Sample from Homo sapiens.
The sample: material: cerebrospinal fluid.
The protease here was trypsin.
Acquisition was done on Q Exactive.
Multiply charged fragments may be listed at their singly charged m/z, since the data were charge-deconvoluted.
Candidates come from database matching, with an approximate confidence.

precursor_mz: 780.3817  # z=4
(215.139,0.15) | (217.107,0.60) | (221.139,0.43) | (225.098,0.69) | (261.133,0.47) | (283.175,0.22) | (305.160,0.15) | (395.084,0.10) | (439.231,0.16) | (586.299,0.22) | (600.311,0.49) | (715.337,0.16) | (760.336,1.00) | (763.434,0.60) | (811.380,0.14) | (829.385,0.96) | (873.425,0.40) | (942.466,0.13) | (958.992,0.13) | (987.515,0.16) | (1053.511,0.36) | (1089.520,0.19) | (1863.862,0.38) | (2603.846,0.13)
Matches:
- HSTIFENLANKADRDQYELLC(cam)LD(-h2o)NTR (0.25)
- HSTIFENLANKADRDQYELLC(cam)LDNT(-h2o)R (0.15)
- another sequence or form (0.60)
Identified fragments (best match): 600.311 (y5), 760.336 (y6), 873.425 (y7), 1863.862 (y15), 1053.511 (y17^2), 225.098 (b2), 439.231 (b4), 586.299 (b5), 715.337 (b6), 829.385 (b7), 942.466 (b8), 811.380 (b7-H2O), 215.139 (int TI)